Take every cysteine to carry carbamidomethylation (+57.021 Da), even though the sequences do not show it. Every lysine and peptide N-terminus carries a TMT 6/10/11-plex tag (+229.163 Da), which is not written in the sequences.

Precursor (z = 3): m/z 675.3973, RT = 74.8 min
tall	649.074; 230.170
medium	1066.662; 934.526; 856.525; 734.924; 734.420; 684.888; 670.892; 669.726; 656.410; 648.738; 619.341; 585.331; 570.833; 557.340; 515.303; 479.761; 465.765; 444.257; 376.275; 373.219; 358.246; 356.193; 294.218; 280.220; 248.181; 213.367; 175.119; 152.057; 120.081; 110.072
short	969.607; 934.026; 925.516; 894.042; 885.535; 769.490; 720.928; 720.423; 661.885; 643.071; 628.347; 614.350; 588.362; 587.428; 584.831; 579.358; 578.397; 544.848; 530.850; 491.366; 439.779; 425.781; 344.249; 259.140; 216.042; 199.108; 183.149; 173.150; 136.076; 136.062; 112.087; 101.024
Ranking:
#1 KQY[Phospho]PISLVLAPTR 99%
Elemental formula: C85[13C]8H157N20[15N]2O25P
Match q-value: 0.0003
Measured neutral mass: 2023.170 Da
Order not shown by the fragments: P11-T12
Assignments:
112.087	imm. R-NH3
136.076	imm. Y
175.119	y1+
199.108	int(PT)
216.042	imm. Y(ph)
230.170	intact tag
259.140	y2-NH3+
294.218	b1++
356.193	y3-NH3+
358.246	b2++
373.219	y3+
444.257	y4+
479.761	b3++
557.340	y5+
584.831	b5++
585.331	b5++ isotope
587.428	b1+
619.341	b6-H2O++
628.347	b6++
656.410	y6+
669.726	precursor-NH3+++
684.888	b7++
734.420	b8++
734.924	b8++ isotope
769.490	y7+
856.525	y8+
969.607	y9+
1066.662	y10+

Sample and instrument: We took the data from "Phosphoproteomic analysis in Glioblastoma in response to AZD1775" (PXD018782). The sample was obtained from Homo sapiens. The study characterises how the WEE1 inhibitor AZD1775 changes tyrosine and motif-specific serine/threonine phosphorylation in glioblastoma patient-derived xenograft lines. Tumour tissue samples were TMT-labelled and multiplexed, then phosphopeptides were enriched and measured by LC-MS/MS, so each run holds several treatment conditions. Experimental condition: strain: patient-derived xenograft line GBM84; material: glioblastoma xenograft tumour tissue; health: glioblastoma; method: TMT6plex labelling. The enzyme used for digestion was trypsin. Ions fragmented via HCD.